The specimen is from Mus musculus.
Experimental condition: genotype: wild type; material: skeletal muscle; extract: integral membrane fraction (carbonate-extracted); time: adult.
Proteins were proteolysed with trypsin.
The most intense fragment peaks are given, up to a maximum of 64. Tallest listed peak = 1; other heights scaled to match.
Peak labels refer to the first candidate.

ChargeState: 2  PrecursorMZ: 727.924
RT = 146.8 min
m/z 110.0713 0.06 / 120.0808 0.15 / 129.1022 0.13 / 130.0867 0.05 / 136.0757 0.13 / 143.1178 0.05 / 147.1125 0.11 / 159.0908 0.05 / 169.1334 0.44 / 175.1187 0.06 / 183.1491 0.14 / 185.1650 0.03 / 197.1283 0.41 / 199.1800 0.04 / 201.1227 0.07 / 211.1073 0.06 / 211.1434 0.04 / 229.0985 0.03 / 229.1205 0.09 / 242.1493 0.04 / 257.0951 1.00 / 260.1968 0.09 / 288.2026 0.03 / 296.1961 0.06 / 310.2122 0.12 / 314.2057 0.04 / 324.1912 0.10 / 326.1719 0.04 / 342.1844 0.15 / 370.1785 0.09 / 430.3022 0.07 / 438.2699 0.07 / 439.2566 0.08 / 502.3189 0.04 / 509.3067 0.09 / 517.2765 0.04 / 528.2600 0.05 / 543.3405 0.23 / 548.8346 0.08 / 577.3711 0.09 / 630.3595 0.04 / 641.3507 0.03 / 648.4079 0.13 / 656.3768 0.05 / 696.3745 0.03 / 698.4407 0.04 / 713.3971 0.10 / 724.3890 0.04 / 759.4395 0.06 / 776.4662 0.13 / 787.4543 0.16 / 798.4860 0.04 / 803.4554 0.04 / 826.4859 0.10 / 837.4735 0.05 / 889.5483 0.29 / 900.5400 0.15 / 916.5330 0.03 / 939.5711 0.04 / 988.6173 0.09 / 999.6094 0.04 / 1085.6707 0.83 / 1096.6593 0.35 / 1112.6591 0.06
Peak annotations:
- imm F, 120.0808
- y(1)-H2O, 129.1022
- y(1)-NH3, 130.0867
- y(1), 147.1125
- int. PV-CO, 169.1334
- int. PI-CO, 183.1491
- int. PV, 197.1283
- int. PI, 211.1434
- a(2), 229.0985
- int. IQ, 242.1493
- b(2), 257.0951
- y(2), 260.1968
- int. IPV, 310.2122
- a(3), 342.1844
- b(3), 370.1785
- y(4), 430.3022
- int. PVIQ, 438.2699
- int. PVIQA, 509.3067
- y(10)++, 543.3405
- y(5), 577.3711
- y(6), 648.4079
- int. PVIQAF, 656.3768
- y(7)-NH3, 759.4395
- y(7), 776.4662
- y(8), 889.5483
- y(9), 988.6173
- y(10), 1085.6707
Top candidate: [+27.9949]-MPIPVIQAFGILK 85%
Mods: formylation on the N-terminus
Explained intensity: 67%
Cleavages seen: 10 of 12
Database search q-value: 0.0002
Taxon: Mus musculus